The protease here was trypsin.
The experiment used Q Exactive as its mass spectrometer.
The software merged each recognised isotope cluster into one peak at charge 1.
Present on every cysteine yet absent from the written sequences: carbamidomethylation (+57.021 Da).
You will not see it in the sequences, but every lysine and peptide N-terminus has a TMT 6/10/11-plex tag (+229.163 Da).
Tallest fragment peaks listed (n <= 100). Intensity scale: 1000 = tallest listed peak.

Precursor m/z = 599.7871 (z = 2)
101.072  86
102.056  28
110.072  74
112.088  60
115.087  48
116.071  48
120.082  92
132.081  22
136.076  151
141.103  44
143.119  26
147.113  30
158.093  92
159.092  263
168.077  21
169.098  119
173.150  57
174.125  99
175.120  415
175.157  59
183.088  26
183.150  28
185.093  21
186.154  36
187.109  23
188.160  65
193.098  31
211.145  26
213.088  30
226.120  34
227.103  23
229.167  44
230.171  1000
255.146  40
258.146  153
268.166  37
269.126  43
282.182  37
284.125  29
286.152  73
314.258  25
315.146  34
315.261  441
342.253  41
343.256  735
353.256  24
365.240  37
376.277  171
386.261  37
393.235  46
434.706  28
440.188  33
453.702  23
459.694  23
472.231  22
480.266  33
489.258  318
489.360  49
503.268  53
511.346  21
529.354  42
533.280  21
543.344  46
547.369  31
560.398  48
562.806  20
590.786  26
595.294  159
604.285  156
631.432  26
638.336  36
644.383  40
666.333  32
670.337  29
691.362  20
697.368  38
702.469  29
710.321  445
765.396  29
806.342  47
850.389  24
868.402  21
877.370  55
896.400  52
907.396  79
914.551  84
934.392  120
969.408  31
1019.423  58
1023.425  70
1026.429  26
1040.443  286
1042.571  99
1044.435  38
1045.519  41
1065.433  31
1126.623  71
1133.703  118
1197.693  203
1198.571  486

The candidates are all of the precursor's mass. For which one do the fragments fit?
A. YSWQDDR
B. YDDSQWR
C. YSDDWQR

Option: C; peptide: YSDDWQR.

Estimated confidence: confident, 99%
Identified fragments: {"101.072": "immonium Q", "112.088": "immonium R-NH3", "136.076": "immonium Y", "158.093": "y1-NH3", "159.092": "immonium W", "175.120": "y1", "230.171": "tag ion", "286.152": "y2-NH3", "365.240": "a1", "393.235": "b1", "472.231": "y3-NH3", "480.266": "b2", "489.258": "y3", "590.786": "p-H2O^2", "595.294": "b3", "604.285": "y4", "710.321": "b4", "806.342": "y6", "868.402": "a5", "896.400": "b5", "1198.571": "p"}